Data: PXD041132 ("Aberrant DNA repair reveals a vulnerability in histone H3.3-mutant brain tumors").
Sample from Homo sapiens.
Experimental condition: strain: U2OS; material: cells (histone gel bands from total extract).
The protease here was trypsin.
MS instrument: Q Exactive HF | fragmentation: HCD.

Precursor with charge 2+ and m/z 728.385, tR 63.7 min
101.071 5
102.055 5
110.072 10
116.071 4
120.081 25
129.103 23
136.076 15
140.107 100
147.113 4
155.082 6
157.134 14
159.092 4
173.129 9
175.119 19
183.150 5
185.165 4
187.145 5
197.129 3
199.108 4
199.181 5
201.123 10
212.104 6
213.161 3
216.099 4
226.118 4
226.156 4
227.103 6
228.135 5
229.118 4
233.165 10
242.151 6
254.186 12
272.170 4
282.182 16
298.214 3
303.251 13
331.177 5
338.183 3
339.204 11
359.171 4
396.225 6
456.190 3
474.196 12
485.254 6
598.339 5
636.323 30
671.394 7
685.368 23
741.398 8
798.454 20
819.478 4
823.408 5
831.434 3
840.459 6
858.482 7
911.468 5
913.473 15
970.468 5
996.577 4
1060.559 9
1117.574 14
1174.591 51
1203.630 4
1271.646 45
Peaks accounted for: [(175.119, "y1 +R"), (338.183, "y2 +Y"), (485.254, "y3 +F"), (598.339, "y4 +L"), (685.368, "y5 +S"), (798.454, "y6 +I"), (913.473, "y7 +D"), (1117.574, "y9 +GF"), (1174.591, "y10 +G"), (1271.646, "y11 +P"), (636.323, "y11 2+"), (282.182, "b2 +K[+56.0262]P"), (339.204, "b3 +G"), (396.225, "b4 +G"), (157.134, "a1"), (254.186, "a2"), (155.082, "int. PG"), (173.129, "int. IS-CO"), (201.123, "int. IS"), (212.104, "int. PGG"), (229.118, "int. DI"), (359.171, "int. PGGF"), (474.196, "int. PGGFD"), (120.081, "imm F"), (136.076, "imm Y")]
Ranked matches:
1. K[+56.0262]PGGFDISLFYR (prob. 90%)
Mods: propionylation on K1
Organism: Homo sapiens